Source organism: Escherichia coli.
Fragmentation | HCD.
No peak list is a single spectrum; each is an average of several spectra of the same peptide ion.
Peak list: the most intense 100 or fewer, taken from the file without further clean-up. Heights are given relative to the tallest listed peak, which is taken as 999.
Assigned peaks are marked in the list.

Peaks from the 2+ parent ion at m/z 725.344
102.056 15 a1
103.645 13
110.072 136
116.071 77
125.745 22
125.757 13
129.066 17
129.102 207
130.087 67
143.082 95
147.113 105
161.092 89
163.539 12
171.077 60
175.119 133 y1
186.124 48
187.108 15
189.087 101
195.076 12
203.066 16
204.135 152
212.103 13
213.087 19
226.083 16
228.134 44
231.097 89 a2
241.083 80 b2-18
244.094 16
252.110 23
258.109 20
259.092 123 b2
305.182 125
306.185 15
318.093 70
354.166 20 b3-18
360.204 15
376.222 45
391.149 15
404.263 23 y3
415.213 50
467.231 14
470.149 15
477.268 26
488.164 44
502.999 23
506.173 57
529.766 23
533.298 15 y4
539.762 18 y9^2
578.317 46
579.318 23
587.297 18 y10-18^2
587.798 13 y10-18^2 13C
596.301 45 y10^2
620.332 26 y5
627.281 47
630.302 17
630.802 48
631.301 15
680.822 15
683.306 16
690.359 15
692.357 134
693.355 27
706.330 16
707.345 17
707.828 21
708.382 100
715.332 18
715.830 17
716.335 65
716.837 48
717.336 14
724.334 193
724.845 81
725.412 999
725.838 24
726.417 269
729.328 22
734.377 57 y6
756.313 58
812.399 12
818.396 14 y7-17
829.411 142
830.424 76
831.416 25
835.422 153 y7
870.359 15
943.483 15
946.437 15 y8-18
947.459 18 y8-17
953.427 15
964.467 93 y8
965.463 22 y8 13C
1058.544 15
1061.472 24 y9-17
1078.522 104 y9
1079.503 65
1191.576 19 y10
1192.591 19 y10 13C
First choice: EELNETNSETKR
Confidence: 0.99
Theoretical neutral mass: 1448.6743 Da | Intensity explained: 20% | Source protein: DNA-directed RNA polymerase subunit beta' (rpoC, P0A8T7)